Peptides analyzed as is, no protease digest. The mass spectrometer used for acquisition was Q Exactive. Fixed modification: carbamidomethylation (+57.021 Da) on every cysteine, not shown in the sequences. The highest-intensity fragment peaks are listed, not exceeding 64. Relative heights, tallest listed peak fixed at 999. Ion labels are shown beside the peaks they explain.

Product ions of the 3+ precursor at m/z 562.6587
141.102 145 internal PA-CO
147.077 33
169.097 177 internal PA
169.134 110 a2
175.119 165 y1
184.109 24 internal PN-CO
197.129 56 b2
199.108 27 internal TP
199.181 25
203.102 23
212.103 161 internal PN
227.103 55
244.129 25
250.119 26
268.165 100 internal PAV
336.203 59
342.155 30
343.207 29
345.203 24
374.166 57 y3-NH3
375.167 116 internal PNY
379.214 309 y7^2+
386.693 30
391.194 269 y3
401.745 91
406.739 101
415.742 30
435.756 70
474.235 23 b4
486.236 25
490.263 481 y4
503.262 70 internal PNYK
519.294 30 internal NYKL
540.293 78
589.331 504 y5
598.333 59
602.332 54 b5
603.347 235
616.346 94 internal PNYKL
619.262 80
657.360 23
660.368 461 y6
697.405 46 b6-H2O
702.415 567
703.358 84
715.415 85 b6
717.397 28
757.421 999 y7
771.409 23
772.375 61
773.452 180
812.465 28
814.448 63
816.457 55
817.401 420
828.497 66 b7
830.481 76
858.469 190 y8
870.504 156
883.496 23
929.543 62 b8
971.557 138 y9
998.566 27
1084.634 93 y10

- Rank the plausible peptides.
  VPNYKLITPAVVSER
Confidence: high, 99%
Next best: n/a

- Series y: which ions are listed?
  y1, y3, y4, y5, y6, y7, y8, y9 and y10.

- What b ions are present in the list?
  b2, b4, b5, b6, b7 and b8.